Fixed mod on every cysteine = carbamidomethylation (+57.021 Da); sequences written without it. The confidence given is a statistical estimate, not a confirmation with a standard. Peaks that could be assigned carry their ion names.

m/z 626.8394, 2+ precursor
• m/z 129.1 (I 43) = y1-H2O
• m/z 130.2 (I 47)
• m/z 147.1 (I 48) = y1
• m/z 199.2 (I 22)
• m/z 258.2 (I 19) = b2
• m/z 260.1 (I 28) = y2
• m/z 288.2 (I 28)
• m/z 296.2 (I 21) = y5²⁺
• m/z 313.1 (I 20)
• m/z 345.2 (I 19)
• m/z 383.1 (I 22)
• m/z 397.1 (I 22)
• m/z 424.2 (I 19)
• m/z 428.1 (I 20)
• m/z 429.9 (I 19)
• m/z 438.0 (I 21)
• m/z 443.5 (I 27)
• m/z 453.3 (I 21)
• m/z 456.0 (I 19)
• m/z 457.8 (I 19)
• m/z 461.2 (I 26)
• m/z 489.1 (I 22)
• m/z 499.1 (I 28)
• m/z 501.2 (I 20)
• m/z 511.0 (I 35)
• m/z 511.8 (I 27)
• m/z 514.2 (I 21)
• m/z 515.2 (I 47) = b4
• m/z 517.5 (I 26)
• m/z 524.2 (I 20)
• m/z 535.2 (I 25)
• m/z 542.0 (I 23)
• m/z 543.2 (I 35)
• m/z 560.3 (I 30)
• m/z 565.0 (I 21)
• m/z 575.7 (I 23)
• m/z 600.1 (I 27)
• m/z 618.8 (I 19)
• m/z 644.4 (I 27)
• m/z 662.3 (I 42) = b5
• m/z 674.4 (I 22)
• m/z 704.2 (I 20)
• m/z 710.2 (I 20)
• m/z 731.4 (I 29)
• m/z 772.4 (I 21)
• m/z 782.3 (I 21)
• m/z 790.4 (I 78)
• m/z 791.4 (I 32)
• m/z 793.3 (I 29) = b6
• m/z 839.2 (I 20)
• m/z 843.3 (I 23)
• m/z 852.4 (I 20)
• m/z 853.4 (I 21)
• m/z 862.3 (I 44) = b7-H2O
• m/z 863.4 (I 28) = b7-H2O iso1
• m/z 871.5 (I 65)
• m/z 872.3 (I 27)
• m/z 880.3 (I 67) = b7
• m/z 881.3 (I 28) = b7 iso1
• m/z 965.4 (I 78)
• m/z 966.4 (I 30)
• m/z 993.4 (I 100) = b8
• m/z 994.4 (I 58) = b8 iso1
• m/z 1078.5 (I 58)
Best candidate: TRQEFMSLIK [confident, 99%]
Mods: none | Chemical formula: C55H93N15O16S | Explained intensity: 30% | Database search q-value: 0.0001 | Neutral mass: 1251.664 Da | Residues whose order the peaks leave open: T1-R2, Q3-E4

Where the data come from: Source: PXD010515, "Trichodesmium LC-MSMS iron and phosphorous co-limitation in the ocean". Derived from Trichodesmium erythraeum IMS101. The sample was digested using trypsin. Which instrument? Orbitrap Fusion. Fragment masses are of low resolution, good to about 0.5 m/z.